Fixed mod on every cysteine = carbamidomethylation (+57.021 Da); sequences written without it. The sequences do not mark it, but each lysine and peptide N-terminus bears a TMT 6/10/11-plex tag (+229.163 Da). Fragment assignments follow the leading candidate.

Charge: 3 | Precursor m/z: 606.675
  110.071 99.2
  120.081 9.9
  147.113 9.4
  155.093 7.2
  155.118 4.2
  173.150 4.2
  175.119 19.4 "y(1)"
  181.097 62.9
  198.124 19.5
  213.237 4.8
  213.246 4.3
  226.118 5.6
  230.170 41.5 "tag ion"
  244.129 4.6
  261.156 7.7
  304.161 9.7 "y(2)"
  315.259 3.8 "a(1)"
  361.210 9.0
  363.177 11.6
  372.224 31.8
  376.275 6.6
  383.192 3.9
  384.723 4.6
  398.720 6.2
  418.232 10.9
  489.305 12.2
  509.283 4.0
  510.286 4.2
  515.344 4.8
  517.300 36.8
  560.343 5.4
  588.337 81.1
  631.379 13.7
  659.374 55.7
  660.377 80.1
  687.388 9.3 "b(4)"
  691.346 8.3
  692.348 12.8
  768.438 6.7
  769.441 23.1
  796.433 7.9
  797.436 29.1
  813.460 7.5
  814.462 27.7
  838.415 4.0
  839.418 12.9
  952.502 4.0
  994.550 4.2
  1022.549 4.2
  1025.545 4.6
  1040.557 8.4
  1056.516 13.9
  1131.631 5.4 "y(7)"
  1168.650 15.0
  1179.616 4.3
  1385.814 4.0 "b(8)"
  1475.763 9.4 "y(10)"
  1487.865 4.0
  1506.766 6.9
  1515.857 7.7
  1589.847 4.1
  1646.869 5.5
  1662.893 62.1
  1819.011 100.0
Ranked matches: {"LSQEINKNEER": "90%"}
PTMs: only the fixed ones
Chemical formula: C71[13C]8H134N20[15N]2O26
Share of listed intensity explained: 9%
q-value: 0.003
From protein: Lymphocyte cytosolic protein 2 (LCP2, Q13094)
Location: 68-78
Residues the ladder does not order: S2-E4, I5-N8

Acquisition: The sample analysed here came from Homo sapiens. Conditions of this sample: material: esophageal biopsy; multiplexed: Barrett's esophagus, paired adjacent normal and non-Barrett's control biopsies. Peptides were generated by digestion with trypsin. Which instrument? Q Exactive HF-X. Fragments with a clear isotope pattern were recalculated as singly charged ions.